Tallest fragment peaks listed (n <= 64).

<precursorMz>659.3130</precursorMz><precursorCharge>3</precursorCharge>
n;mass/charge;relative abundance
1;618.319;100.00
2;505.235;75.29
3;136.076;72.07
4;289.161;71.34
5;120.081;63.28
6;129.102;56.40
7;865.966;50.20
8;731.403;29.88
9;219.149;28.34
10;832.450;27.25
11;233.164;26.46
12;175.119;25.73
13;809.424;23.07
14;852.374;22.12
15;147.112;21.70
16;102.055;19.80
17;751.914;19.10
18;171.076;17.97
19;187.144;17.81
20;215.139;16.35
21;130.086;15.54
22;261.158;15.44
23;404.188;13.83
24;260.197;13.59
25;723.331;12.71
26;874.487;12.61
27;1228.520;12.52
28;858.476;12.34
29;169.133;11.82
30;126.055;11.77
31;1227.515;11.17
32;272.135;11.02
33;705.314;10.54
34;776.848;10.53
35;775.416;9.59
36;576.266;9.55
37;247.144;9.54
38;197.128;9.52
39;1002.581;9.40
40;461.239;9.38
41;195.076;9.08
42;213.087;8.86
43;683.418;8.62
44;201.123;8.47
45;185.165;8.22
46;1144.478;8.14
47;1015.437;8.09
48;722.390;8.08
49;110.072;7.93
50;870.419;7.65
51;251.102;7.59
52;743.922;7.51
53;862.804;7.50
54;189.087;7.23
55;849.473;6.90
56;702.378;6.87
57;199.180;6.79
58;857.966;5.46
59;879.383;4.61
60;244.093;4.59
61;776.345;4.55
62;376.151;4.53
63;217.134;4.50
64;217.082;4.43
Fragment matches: 175.12 y1 +R, 289.16 y2 +N, 404.19 y3 +D, 505.24 y4 +T, 618.32 y5 +L, 731.40 y6 +L, 832.45 y7 +T, 723.33 b6, 852.37 b7 +E, 1015.44 b8 +Y, 1144.48 b9 +E, 272.14 y2-NH3, 1227.52 b10-H2O, 217.13 a2, 187.14 internal TL-CO, 189.09 internal TD-CO, 197.13 internal TL-H2O, 215.14 internal TL, 217.08 internal TD, 461.24 internal PTYV, 576.27 internal PTYVD, 102.06 immonium E, 120.08 immonium F, 136.08 immonium Y, 1228.52 b10-H2O M+1
Assignment: FPTYVDEYETLLTDNR
Probability correct: 0.99
Runners-up: none in contention
Modified residues: none
Theoretical neutral mass: 1974.9211 Da
Matched intensity: 56%
Bond coverage: 10 of 15
Neutral mass: 1974.917 Da
Stretches of unproven order: F1-D6

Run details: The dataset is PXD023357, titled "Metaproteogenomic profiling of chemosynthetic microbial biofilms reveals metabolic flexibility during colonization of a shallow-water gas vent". Sample conditions: organism: microbial mat metagenome (Epsilon- and Gammaproteobacteria); material: filamentous microbial biofilm; setting: shallow-water marine gas vent, about 3 m depth; extract: total protein, Laemmli buffer and urea, in-gel trypsin digest; method: label-free nanoLC-MS/MS, C18, Q Exactive HF, data-dependent acquisition. Enzyme used for proteolysis: trypsin.